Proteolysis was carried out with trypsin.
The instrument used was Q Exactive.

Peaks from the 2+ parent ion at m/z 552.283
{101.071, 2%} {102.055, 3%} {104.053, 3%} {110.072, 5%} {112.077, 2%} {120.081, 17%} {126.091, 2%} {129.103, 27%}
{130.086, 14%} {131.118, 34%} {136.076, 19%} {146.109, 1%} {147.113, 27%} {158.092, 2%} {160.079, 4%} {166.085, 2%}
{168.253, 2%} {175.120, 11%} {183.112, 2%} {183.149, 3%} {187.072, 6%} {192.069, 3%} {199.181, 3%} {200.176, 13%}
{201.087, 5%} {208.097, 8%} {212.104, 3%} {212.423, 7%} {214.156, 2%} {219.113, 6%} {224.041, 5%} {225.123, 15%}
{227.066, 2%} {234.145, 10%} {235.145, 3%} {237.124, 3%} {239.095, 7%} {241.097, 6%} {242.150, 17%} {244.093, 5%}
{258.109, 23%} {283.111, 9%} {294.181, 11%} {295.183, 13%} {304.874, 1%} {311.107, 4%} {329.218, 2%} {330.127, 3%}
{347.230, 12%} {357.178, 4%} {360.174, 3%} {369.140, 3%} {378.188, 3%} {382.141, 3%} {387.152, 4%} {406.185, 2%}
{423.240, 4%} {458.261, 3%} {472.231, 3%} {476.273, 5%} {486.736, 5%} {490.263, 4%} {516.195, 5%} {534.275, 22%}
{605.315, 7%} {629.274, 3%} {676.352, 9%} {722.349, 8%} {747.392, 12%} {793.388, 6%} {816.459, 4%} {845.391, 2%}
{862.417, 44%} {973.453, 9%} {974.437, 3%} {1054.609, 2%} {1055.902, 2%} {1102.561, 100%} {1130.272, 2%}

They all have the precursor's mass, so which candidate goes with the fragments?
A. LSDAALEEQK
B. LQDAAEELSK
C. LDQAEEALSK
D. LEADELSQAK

Answer: B

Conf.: 99%
Interpreted peaks: 101.07 -> Q immonium; 102.06 -> E immonium; 129.10 -> y1-H2O; 130.09 -> y1-NH3; 147.11 -> y1; 214.16 -> a2; 225.12 -> b2-NH3; 234.15 -> y2; 242.15 -> b2; 258.11 -> internal-DAA; 329.22 -> y3-H2O; 330.13 -> internal-AEE; 347.23 -> y3; 357.18 -> b3; 387.15 -> internal-DAAE; 458.26 -> y4-H2O; 476.27 -> y4; 486.74 -> y9-H2O(2+); 605.32 -> y5; 676.35 -> y6; 747.39 -> y7; 845.39 -> y8-NH3; 862.42 -> y8; 973.45 -> y9-NH3